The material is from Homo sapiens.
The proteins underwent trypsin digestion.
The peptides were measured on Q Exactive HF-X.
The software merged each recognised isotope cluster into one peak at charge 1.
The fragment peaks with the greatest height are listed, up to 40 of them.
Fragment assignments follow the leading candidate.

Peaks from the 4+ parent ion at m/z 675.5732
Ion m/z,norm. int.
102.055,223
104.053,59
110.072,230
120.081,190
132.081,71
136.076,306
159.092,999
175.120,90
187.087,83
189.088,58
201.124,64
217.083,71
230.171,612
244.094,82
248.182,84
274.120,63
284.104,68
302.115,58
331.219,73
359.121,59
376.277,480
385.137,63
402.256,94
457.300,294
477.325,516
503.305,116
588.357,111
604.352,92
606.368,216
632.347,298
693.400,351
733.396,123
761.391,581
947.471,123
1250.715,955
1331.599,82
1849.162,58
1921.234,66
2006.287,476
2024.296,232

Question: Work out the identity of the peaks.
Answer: 376.277 y1+; 477.325 y2+; 606.368 y3+; 693.400 y4+; 331.219 b1+; 402.256 b2+; 503.305 b3+; 632.347 b4+; 761.391 b5+; 947.471 b6+; 588.357 y3-H2O+; 1331.599 b10-H2O+; 604.352 a4+; 733.396 a5+; 189.088 int(SE-CO); 201.124 int(LS); 217.083 int(SE); 244.094 int(NE); 274.120 int(DW-CO); 302.115 int(DW); 359.121 int(NED); 102.055 immonium E; 159.092 immonium W; 230.171 whole tag

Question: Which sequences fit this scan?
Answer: [+229.1629]-TATEEWGTEDWNEDLSETK[+229.1629]
Posterior probability: 99%

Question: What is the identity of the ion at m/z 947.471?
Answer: The signal at m/z 947.471 corresponds to b6+, namely the first 6 residues (TATEEW), charge 1+.

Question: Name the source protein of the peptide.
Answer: Ubiquitin-associated protein 2-like (UBAP2L, Q14157), residues 239 to 257.

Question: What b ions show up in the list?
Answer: b1, b2, b3, b4, b5 and b6.